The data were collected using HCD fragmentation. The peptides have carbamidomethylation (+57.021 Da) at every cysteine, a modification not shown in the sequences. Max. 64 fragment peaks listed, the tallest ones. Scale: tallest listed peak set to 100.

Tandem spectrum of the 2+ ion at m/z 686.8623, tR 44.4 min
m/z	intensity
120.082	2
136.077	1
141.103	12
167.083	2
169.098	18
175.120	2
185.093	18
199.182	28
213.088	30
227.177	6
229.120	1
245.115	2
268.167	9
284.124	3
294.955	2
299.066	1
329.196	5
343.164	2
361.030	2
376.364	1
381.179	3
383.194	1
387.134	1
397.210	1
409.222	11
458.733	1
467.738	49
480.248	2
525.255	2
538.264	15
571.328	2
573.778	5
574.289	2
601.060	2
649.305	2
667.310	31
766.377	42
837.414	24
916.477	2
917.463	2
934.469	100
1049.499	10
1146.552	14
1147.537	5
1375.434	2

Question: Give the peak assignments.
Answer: 175.120 [y1]; 409.222 [y3]; 538.264 [y4]; 667.310 [y5]; 766.377 [y6]; 837.414 [y7]; 934.469 [y8]; 467.738 [y8²⁺]; 1049.499 [y9]; 525.255 [y9²⁺]; 1146.552 [y10]; 573.778 [y10²⁺]; 227.177 [b2]; 649.305 [y5-H2O]; 458.733 [y8-H2O²⁺]; 199.182 [a2]; 141.103 [int PA-CO]; 169.098 [int PA]; 185.093 [int PD-CO]; 213.088 [int PD]; 229.120 [int VE]; 268.167 [int PAV]; 284.124 [int DPA]; 381.179 [int PDPA]; 383.194 [int DPAV]; 397.210 [int PAVE]; 480.248 [int PDPAV]; 120.082 [immonium F]

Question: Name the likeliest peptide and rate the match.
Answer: LLPDPAVEESFR (prob. 99%)

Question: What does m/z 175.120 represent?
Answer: The signal at m/z 175.120 corresponds to y1, namely the last residue (R), charge 1+.

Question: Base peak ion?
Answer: m/z 934.469 represents y8, namely the last 8 residues (PAVEESFR), charge 1+.